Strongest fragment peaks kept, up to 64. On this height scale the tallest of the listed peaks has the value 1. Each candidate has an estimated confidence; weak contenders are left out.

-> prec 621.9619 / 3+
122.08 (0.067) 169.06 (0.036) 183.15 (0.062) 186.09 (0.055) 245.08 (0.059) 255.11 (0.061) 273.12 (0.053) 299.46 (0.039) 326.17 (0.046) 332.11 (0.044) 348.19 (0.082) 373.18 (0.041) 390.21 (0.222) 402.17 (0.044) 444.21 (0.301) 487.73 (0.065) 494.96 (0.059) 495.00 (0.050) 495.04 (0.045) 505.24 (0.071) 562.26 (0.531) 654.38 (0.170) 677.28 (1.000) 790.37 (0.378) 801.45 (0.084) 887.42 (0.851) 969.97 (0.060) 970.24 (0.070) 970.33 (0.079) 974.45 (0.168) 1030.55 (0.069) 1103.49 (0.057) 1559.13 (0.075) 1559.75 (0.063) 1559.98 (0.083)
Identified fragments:
* 677.28 = y6
* 887.42 = y8
* 562.26 = y5
* 790.37 = y7
* 444.21 = y8^2
* 390.21 = y3
* 974.45 = y9
* 348.19 = internal-SFI
* 505.24 = y4
* 487.73 = y9^2
* 255.11 = b3-18
* 245.08 = internal-DE
* 1103.49 = y10
* 186.09 = b2
* 273.12 = b3
* 326.17 = internal-PLD
* 332.11 = internal-DES
* 402.17 = b4-18
* 373.18 = y3-17
* 169.06 = b2-17
Best candidate: GQSFILDESPLDGDNTR 99%
Modifications: none
Chemical formula: C78H122N22O31
Theoretical neutral mass: 1862.8646 Da
Error: -0.4 ppm
Share of listed intensity explained: 79%
Backbone bonds with an ion: 10 of 16
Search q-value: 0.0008
Neutral mass: 1862.864 Da
Residues whose order the peaks leave open: G1-Q2, F4-D7, N15-R17

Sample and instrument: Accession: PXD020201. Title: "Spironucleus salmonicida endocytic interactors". The sample analysed here came from Spironucleus salmonicida. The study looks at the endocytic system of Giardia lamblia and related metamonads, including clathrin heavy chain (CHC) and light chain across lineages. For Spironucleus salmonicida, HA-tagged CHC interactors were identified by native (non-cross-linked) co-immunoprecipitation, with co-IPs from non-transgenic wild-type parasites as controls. Recorded for this sample: extract: native anti-HA co-immunoprecipitation eluate. The digestion used trypsin. The instrument in this experiment was Orbitrap Fusion Lumos.